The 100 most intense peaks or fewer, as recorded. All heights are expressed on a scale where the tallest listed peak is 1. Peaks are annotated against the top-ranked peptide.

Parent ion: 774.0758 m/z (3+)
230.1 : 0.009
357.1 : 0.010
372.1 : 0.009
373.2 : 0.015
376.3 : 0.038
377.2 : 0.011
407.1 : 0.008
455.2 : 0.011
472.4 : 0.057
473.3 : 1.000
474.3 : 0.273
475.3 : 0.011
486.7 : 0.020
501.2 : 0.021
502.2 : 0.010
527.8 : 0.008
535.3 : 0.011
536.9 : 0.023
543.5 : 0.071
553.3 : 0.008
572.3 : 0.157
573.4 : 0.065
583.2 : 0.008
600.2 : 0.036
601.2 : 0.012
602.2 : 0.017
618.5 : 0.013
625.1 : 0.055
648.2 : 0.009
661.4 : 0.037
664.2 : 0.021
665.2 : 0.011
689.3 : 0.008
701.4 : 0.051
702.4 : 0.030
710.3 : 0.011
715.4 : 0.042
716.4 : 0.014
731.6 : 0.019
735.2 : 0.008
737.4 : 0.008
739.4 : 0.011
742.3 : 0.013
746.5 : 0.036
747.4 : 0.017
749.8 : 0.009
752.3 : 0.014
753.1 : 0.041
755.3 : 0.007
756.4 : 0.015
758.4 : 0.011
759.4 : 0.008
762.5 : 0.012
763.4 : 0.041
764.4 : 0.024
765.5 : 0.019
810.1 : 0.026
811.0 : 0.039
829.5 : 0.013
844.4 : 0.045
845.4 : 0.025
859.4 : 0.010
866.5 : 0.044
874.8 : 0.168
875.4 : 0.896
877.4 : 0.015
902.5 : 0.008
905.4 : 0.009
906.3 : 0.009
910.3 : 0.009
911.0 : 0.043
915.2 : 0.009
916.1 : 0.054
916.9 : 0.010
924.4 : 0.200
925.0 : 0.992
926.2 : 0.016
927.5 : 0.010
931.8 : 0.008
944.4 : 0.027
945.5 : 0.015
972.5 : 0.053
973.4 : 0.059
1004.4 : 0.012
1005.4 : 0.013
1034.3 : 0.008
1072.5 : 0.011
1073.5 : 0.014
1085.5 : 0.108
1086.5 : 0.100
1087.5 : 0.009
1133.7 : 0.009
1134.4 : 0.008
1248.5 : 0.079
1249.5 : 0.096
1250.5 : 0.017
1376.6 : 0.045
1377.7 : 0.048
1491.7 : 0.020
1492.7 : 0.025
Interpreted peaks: 376.3 -> y1, 377.2 -> y1 isotope, 473.3 -> y2, 474.3 -> y2 isotope, 536.9 -> y7++, 543.5 -> b7++, 572.3 -> y3, 573.4 -> y3 isotope, 625.1 -> b8++, 701.4 -> y4, 702.4 -> y4 isotope, 715.4 -> b4, 716.4 -> b4 isotope, 746.5 -> b10++, 844.4 -> b5, 845.4 -> b5 isotope, 874.8 -> b12++, 924.4 -> y13++ or b13++, 972.5 -> b6, 1085.5 -> b7, 1248.5 -> b8, 1376.6 -> b9, 1377.7 -> b9 isotope
Interpretation: [TMT6plex]-NEELEQLYQDQEVPK[TMT6plex]
Posterior probability: 99%
Modified residues: a TMT 6/10/11-plex tag on the N-terminus and a TMT 6/10/11-plex tag on K15 | Molecular formula: C96[13C]8H164N22[15N]2O35 | Precursor mass error: +2.4 ppm | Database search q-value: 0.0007 | Measured neutral mass: 2319.206 Da | Order not fixed by the main ion series: N1-L4

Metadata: The sample derives from Homo sapiens. Sample details: run type: fraction series; strain: Jurkat; material: cells; health: T-cell acute lymphoblastic leukemia cell line; time: 4 hours; tmt channels: vehicle (DMSO) x3, ALV1 1 µM, ALV2 1 µM; fraction: 6. Digestion: trypsin. Recorded with CID fragmentation (instrument: Orbitrap Fusion Lumos). Low-resolution MS/MS; allow 0.5 m/z on fragment masses.